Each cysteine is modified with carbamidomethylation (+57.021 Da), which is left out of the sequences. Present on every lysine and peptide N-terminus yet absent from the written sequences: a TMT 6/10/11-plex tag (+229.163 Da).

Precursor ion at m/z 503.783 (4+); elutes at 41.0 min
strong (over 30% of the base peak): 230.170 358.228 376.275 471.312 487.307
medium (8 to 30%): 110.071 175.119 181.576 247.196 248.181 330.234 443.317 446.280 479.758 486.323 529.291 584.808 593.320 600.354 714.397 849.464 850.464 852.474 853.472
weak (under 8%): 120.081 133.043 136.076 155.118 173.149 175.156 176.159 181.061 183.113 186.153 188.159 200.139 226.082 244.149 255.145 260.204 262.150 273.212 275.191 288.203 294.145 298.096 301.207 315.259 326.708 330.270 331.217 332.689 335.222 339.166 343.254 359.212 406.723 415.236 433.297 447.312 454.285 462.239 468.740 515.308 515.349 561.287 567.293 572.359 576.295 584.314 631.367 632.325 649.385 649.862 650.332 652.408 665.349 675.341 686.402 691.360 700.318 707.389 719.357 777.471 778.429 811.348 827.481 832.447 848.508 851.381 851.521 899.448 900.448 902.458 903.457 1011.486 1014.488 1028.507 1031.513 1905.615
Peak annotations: 230.170: tag ion, 358.228: b1, 376.275: y1, 471.312: b2, 714.397: b4, 600.354: b3, 529.291: y6^2+, 330.234: a1, 110.071: imm H, 479.758: y5^2+, 593.320: y7^2+, 584.808: y7-NH3^2+, 443.317: a2, 572.359: a3, 686.402: a4, 515.349: y2-NH3, 415.236: y4^2+, 406.723: y4-NH3^2+, 326.708: y3-NH3^2+, 454.285: b2-NH3, 584.314: y7-H2O^2+, 827.481: b5, 335.222: y3^2+, 652.408: y3-NH3, 133.043: imm C(cam), 649.862: y8^2+
Rank 1: QLENLQVECHRK
Match confidence: 0.99
Modifications: only the fixed ones
Calculated monoisotopic mass: 2011.1039 Da
Bonds covered: 10 of 11
Species: Mus musculus
Order taken from the database: H10-R11

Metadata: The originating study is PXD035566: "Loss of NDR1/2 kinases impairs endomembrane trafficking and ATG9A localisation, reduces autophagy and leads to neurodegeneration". The sample under study is from Mus musculus. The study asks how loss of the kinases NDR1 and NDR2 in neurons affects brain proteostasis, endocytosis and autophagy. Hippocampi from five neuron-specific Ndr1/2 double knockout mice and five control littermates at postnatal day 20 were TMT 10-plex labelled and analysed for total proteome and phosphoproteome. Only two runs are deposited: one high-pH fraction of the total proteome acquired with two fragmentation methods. Sample conditions: strain: C57BL/6J background; material: hippocampus; time: postnatal day 20; extract: total proteome (phospho-enrichment flow-through), high-pH reversed-phase fraction; tmt mix: 5 control and 5 Ndr1/2 double knockout hippocampi; fraction: high-pH fraction 4. Protein digestion was performed with trypsin. Mass spectrometer: Orbitrap Eclipse. Fragmentation method: HCD.